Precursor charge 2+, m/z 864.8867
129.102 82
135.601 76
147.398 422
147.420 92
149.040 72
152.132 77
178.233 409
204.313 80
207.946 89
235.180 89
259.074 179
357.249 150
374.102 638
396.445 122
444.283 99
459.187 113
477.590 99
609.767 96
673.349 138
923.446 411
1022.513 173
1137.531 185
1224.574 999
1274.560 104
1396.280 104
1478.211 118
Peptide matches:
1. EM(ox)DISDVSYNDSPIK, confident, 99%
PTMs: oxidation on M2; Monoisotopic mass: 1727.7560 Da; Error: +1.6 ppm; Bond coverage: 7 of 14; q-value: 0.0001; Protein match: Uncharacterized protein LOC113502494 (LOC113502494, A0A7E5WGR5); Location: 22-36; Organism: Trichoplusia ni; Measured neutral mass: 1727.759 Da; Residues whose order the peaks leave open: E1-I4, S8-Y9, N10-D11, P13-K15
Identified fragments:
129.102 82 y1-H2O
135.601 76 n/a
147.398 422 n/a
147.420 92 n/a
149.040 72 n/a
152.132 77 n/a
178.233 409 n/a
204.313 80 n/a
207.946 89 n/a
235.180 89 n/a
259.074 179 b2-H2O
357.249 150 y3
374.102 638 b3-H2O
396.445 122 n/a
444.283 99 y4
459.187 113 n/a
477.590 99 n/a
609.767 96 n/a
673.349 138 y6
923.446 411 y8
1022.513 173 y9
1137.531 185 y10
1224.574 999 y11
1274.560 104 n/a
1396.280 104 n/a
1478.211 118 n/a

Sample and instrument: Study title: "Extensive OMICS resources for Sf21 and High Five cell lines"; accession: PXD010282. Organisms in this study: Spodoptera frugiperda and Trichoplusia ni. Enzymatic digestion was performed using trypsin. Where isotope peaks gave a fragment's charge, it was converted to its singly charged m/z.